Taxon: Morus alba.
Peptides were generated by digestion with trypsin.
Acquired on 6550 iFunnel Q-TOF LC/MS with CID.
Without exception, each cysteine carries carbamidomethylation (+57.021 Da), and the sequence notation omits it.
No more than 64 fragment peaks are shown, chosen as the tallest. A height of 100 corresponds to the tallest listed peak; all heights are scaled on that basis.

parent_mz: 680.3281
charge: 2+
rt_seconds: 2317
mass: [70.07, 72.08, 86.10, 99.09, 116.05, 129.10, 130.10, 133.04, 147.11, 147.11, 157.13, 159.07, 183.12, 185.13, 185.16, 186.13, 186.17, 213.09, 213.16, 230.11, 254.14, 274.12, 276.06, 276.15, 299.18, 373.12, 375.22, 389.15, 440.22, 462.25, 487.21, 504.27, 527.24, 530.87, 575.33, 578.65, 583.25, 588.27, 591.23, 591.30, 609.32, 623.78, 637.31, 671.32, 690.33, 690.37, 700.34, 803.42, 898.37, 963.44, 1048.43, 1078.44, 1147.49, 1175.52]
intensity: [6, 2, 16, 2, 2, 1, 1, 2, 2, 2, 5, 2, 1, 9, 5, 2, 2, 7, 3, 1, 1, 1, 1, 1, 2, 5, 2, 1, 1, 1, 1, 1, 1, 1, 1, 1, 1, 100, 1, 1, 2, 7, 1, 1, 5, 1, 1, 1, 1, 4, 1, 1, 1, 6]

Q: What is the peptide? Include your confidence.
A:
- IAPDCIGEEVEK 0.99

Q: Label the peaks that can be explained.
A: 147.11 is y(1) +K; 276.15 is y(2) +E; 375.22 is y(3) +V; 504.27 is y(4) +E; 690.33 is y(6) +GE; 803.42 is y(7) +I; 963.44 is y(8) +C; 1175.52 is y(10) +PD; 588.27 is y(10)++; 623.78 is y(11)++ +A; 185.13 is b(2) +IA; 129.10 is y(1)-H2O; 157.13 is a(2); 671.32 is precursor-H2O++; 213.09 is int. PD; 274.12 is int. CI; 373.12 is int. PDC; 389.15 is int. DCI; 70.07 is immonium P; 72.08 is immonium V; 86.10 is immonium L/I; 133.04 is immonium C(cam)